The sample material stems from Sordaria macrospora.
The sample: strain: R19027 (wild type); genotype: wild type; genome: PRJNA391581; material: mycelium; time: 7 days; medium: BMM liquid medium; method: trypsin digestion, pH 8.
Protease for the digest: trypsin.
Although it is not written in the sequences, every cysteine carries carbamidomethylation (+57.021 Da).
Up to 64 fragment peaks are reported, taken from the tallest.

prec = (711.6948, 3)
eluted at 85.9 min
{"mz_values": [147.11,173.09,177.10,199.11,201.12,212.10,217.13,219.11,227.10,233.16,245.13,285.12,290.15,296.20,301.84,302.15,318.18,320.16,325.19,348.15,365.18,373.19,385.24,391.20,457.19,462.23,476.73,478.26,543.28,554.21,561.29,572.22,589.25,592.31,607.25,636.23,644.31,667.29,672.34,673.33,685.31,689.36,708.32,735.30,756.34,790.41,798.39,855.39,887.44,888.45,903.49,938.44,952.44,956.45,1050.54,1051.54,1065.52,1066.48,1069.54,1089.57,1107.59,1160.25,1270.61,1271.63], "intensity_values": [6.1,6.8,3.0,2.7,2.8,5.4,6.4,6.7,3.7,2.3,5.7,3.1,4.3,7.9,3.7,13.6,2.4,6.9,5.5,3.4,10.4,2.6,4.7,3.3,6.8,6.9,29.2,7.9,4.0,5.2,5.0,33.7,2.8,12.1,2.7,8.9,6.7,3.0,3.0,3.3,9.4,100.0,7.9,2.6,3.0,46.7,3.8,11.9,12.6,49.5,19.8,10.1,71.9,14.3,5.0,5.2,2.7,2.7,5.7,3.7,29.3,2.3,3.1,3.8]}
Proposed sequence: ATFAAVSNTYGFLTPNLW(diox)K, good, 90%
Modifications: dioxidation on W18; Formula: C100H145N23O29; Precursor mass error: +2.2 ppm; Matched intensity: 46%; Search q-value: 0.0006; Protein: Small ribosomal subunit protein uS5 (SMACR_07419, A0A8S8ZMB3); Organism: Sordaria macrospora; Residues the ladder does not order: A1-T2, S7-Y10, G11-F12
Assignments:
mz,ion
147.11,y1
173.09,b2
199.11,internal TP
212.10,internal PN
219.11,internal FA
290.15,internal FAA
302.15,b3-H2O
318.18,internal GFL
320.16,b3
325.19,internal PNL
348.15,y2-NH3
365.18,y2
373.19,b4-H2O
391.20,b4
462.23,b5
478.26,y3
561.29,b6
592.31,y4
672.34,y5-NH3
689.36,y5
790.41,y6
903.49,y7
1066.48,b11-NH3
1089.57,y9-H2O
1107.59,y9